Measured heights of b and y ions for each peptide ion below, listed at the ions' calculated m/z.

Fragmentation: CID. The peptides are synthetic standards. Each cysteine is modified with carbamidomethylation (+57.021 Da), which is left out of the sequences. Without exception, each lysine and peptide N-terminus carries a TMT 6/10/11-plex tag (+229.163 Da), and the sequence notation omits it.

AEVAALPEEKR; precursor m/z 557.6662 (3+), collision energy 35
(175.119 13)[y1] (266.692 77)[y2²⁺] (301.207 13)[b1] (331.213 36)[y3²⁺] (395.735 2)[y4²⁺] (430.250 16)[b2] (444.261 62)[y5²⁺] (500.803 25)[y6²⁺]
(529.318 40)[b3] (532.377 17)[y2] (536.322 19)[y7²⁺] (571.840 42)[y8²⁺] (600.355 42)[b4] (621.374 39)[y9²⁺] (661.419 8)[y3] (671.393 100)[b5]
(685.896 43)[y10²⁺] (748.940 91)[b10²⁺] (784.477 69)[b6] (790.462 4)[y4] (887.515 41)[y5] (1000.599 5)[y6] (1010.572 10)[b8] (1071.636 4)[y7]
(1139.615 15)[b9] (1142.673 3)[y8]

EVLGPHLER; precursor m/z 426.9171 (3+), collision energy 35
(175.119 20)[y1] (277.656 37)[y4²⁺] (304.162 16)[y2] (326.182 60)[y5²⁺] (354.693 41)[y6²⁺] (359.213 13)[b1] (411.235 15)[y7²⁺] (417.246 100)[y3]
(431.753 17)[b6²⁺] (458.281 48)[b2] (460.769 7)[y8²⁺] (488.295 15)[b7²⁺] (552.816 29)[b8²⁺] (554.305 45)[y4] (571.365 34)[b3] (628.387 78)[b4]
(651.357 12)[y5] (708.379 20)[y6] (725.440 7)[b5] (821.463 2)[y7] (862.498 2)[b6]

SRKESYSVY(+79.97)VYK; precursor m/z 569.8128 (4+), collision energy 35
(270.173 3)[y2²⁺] (319.707 1)[y3²⁺] (320.539 8)[b4³⁺] (349.550 9)[b5³⁺] (376.276 41)[y1] (403.905 43)[b6³⁺] (415.784 3)[b3²⁺] (432.915 77)[b7³⁺]
(441.222 2)[y4²⁺] (465.938 56)[b8³⁺] (473.303 3)[b2] (480.306 4)[b4²⁺] (490.756 6)[y5²⁺] (523.822 5)[b5²⁺] (534.272 10)[y6²⁺] (539.339 58)[y2]
(546.948 100)[b9³⁺] (579.971 27)[b10³⁺] (601.983 2)[y10³⁺] (605.353 5)[b6²⁺] (634.325 10)[b11³⁺] (638.407 23)[y3] (648.869 10)[b7²⁺] (654.016 4)[y11³⁺]
(698.403 7)[b8²⁺] (819.918 12)[b9²⁺] (869.453 8)[b10²⁺] (881.437 20)[y4] (980.506 16)[y5] (1067.538 4)[y6]

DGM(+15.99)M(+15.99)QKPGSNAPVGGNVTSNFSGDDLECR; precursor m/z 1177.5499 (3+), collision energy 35
(345.197 20)[b1] (464.192 7)[y3] (577.276 73)[y4] (591.307 13)[b6²⁺] (692.303 67)[y5] (768.881 13)[b10²⁺] (804.400 20)[b11²⁺] (824.348 13)[b5]
(864.352 20)[y7] (902.460 13)[b13²⁺] (951.384 33)[y8] (962.429 53)[y18²⁺] (997.947 20)[y19²⁺] (1016.503 13)[b16²⁺] (1066.037 27)[b17²⁺] (1098.452 20)[y9]
(1116.561 27)[b18²⁺] (1126.995 13)[y22²⁺] (1160.077 20)[b19²⁺] (1181.606 7)[b6] (1212.495 13)[y10] (1217.099 13)[b20²⁺] (1299.527 27)[y11] (1334.149 13)[b22²⁺]
(1335.680 7)[b8] (1354.151 33)[y24²⁺] (1400.575 53)[y12] (1418.180 7)[y25²⁺] (1420.173 73)[b24²⁺] (1477.687 100)[b25²⁺] (1499.643 13)[y13] (1534.229 13)[b26²⁺]
(1536.755 13)[b10] (1593.726 60)[y28²⁺] (1598.750 33)[b27²⁺] (1607.792 13)[b11] (1670.708 13)[y15] (1678.765 7)[b28²⁺] (1727.729 33)[y16] (1923.850 33)[y18]

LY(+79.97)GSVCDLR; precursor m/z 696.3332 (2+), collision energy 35
(288.203 81)[y2] (343.254 4)[b1] (375.184 2)[y6²⁺] (403.230 2)[y3] (563.261 7)[y4] (586.284 5)[b2] (643.305 2)[b3] (662.329 3)[y5]
(730.337 2)[b4] (749.361 1)[y6] (806.383 3)[y7] (829.406 5)[b5] (989.436 4)[b6] (1049.412 5)[y8] (1104.463 100)[b7] (1217.547 7)[b8]

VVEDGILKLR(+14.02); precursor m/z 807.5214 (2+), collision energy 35
(302.219 4)[y2] (329.239 24)[b1] (428.307 12)[b2] (443.326 1)[y5²⁺] (471.837 37)[y6²⁺] (529.350 9)[y7²⁺] (557.350 16)[b3] (643.406 7)[y9²⁺]
(656.916 9)[b8²⁺] (659.477 6)[y3] (672.377 100)[b4] (713.458 23)[b9²⁺] (729.398 22)[b5] (772.561 15)[y4] (842.482 8)[b6] (885.645 2)[y5]
(942.666 90)[y6] (955.566 6)[b7] (1057.693 16)[y7] (1186.736 12)[y8] (1285.804 22)[y9] (1312.824 5)[b8] (1425.908 10)[b9]

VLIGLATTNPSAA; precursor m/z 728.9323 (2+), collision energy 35
(329.239 3)[b1] (345.177 38)[y4] (442.323 7)[b2] (459.220 17)[y5] (555.407 14)[b3] (560.267 3)[y6] (612.428 17)[b4] (661.315 17)[y7]
(796.549 34)[b6] (897.597 14)[b7] (902.458 7)[y10] (998.645 34)[b8] (1112.688 100)[b9]

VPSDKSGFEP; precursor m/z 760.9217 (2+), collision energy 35
(329.239 21)[b1] (493.308 2)[b5²⁺] (536.824 2)[b6²⁺] (565.335 4)[b7²⁺] (596.806 5)[y9²⁺] (628.350 21)[b4] (638.869 19)[b8²⁺] (703.390 100)[b9²⁺]
(893.493 20)[y6] (1008.520 1)[y7] (1095.552 2)[y8] (1192.605 44)[y9]

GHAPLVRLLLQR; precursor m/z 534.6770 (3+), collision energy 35
(175.119 11)[y1] (212.629 2)[b2²⁺] (248.147 6)[b3²⁺] (287.192 5)[b1] (296.674 10)[b4²⁺] (303.178 3)[y2] (353.216 17)[b5²⁺] (399.769 2)[y6²⁺]
(402.750 6)[b6²⁺] (416.262 10)[y3] (424.251 18)[b2] (449.303 8)[y7²⁺] (480.801 27)[b7²⁺] (495.288 36)[b3] (505.845 3)[y8²⁺] (537.343 2)[b8²⁺]
(554.372 9)[y9²⁺] (589.890 9)[y10²⁺] (592.340 1)[b4] (593.885 27)[b9²⁺] (642.430 24)[y5] (650.427 25)[b10²⁺] (658.420 14)[y11²⁺] (705.424 9)[b5]
(714.456 100)[b11²⁺] (804.493 3)[b6]

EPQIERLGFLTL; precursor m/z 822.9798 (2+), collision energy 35
(359.213 47)[b1] (456.266 1)[b2] (491.780 7)[b6²⁺] (548.322 3)[b7²⁺] (576.832 3)[b8²⁺] (584.324 7)[b3] (643.877 5)[y11²⁺] (650.367 11)[b9²⁺]
(663.408 13)[y6] (697.408 10)[b4] (706.909 34)[b10²⁺] (757.432 36)[b11²⁺] (819.509 3)[y7] (826.451 5)[b5] (948.551 6)[y8] (982.552 2)[b6]
(1061.635 6)[y9] (1152.657 1)[b8] (1189.694 2)[y10] (1286.747 100)[y11] (1299.726 2)[b9] (1412.810 2)[b10]